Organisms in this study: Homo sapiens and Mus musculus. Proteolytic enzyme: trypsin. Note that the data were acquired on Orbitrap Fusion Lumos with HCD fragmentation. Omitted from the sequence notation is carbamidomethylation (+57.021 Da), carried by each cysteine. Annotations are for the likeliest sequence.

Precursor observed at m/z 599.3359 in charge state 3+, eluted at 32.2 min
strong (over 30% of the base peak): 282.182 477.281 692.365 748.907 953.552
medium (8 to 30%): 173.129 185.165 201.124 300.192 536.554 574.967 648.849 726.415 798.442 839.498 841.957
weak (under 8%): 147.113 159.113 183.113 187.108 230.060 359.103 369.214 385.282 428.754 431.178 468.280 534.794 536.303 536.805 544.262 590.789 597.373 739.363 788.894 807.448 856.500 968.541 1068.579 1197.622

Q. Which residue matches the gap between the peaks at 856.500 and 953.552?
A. Subtraction gives 97.052, which matches the residue mass of proline (P) (97.053).

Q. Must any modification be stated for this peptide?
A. None.

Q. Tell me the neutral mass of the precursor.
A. Applying (m/z − 1.00728) × 3 yields 1794.986 Da.

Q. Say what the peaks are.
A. 147.113 [y1 +K], 856.500 [y8], 428.754 [y8 2+], 953.552 [y9 +P], 477.281 [y9 2+], 1068.579 [y10 +D], 534.794 [y10 2+], 1197.622 [y11 +E], 648.849 [y12 2+ +V], 692.365 [y13 2+ +S], 748.907 [y14 2+ +I], 798.442 [y15 2+ +V], 841.957 [y16 2+ +S], 201.124 [b2 +LS], 300.192 [b3 +V], 468.280 [y9-H2O 2+], 183.113 [b2-H2O], 282.182 [b3-H2O], 173.129 [a2], 159.113 [int. SV-CO], 187.108 [int. SV], 431.178 [int. SVED]

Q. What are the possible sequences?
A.
1) LSVISVEDPPQRTAGVK (prob. 0.99)